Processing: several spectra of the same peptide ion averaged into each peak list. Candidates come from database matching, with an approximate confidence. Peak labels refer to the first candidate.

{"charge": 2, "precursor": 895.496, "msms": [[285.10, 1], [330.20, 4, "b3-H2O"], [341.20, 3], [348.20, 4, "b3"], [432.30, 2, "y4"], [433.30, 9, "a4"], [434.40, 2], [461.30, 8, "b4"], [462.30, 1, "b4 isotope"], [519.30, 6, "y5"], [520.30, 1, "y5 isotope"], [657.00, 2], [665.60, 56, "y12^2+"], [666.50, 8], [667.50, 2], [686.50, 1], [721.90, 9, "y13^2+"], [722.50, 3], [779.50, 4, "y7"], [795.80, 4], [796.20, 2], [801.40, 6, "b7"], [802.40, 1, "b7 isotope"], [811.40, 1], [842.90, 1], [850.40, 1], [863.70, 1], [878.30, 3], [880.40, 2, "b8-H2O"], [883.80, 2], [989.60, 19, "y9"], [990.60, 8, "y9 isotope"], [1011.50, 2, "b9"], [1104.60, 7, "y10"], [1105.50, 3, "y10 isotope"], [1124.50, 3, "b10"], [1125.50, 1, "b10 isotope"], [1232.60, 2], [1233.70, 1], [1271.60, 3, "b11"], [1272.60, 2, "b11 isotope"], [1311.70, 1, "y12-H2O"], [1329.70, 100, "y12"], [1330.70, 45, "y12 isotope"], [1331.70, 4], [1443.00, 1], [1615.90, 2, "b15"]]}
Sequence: ISFIPQDPILFSGTVR (confident, 99%)
Modified residues: none | Elemental formula: C84H132N20O23 | Matched intensity: 87% | Species: Schizosaccharomyces pombe

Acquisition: The sample derives from Schizosaccharomyces pombe. Precursor fragmentation: CID. Fragments were measured at unit resolution, so match them within 0.5 m/z.